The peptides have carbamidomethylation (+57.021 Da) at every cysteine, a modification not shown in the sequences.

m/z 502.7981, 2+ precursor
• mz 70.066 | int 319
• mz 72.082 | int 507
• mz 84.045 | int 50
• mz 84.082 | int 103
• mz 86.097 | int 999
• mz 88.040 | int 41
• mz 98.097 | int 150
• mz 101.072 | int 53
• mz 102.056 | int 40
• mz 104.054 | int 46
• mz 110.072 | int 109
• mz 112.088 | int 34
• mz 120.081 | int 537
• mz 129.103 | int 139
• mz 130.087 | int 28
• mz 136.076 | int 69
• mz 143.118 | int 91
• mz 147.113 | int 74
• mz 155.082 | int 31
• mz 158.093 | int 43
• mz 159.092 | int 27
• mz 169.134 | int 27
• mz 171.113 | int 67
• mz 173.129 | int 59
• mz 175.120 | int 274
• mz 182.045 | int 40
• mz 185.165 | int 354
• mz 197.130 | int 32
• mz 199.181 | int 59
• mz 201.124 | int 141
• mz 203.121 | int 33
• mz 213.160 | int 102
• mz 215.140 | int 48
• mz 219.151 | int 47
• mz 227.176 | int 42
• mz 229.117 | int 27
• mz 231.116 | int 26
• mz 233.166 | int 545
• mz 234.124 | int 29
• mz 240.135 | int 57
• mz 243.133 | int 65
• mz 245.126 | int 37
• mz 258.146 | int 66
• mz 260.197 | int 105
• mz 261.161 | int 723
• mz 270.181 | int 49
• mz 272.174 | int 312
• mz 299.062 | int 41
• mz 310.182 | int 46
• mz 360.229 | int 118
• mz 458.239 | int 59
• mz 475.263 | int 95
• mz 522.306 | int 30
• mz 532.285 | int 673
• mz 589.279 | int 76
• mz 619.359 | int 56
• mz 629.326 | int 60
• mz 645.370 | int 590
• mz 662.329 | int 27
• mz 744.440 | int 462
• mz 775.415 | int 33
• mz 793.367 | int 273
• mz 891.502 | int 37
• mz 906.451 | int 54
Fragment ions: 175.12 = y1 +R, 475.26 = y5, 532.29 = y6 +G, 645.37 = y7 +I, 744.44 = y8 +V, 891.50 = y9 +F, 261.16 = b2 +LF, 360.23 = b3 +V, 158.09 = y1-NH3, 245.13 = y2-NH3, 458.24 = y5-NH3, 233.17 = a2, 143.12 = IG-CO internal, 171.11 = IG internal, 185.17 = VI-CO internal, 213.16 = VI internal, 270.18 = VIG internal, 72.08 = imm(V), 86.10 = imm(L/I), 112.09 = imm(R-NH3), 120.08 = imm(F)
Call: LFVIGGGVSR (prob. 99%)
Chemical formula: C46H77N13O12; Calculated mass: 1003.5815 Da; Error: +0.2 ppm; Share of listed intensity explained: 67%; From protein: Polyphosphate glucokinase (ppgK, A0ABY3YZ11); Residues: 204-213; Protein's organism: Streptomyces rimosus; Precursor neutral mass: 1003.582 Da

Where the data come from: Species: Streptomyces rimosus subsp. rimosus. The sample: material: cells. The digesting enzyme was trypsin. Measurements were performed with Q Exactive HF as the instrument. Where isotope peaks gave a fragment's charge, it was converted to its singly charged m/z.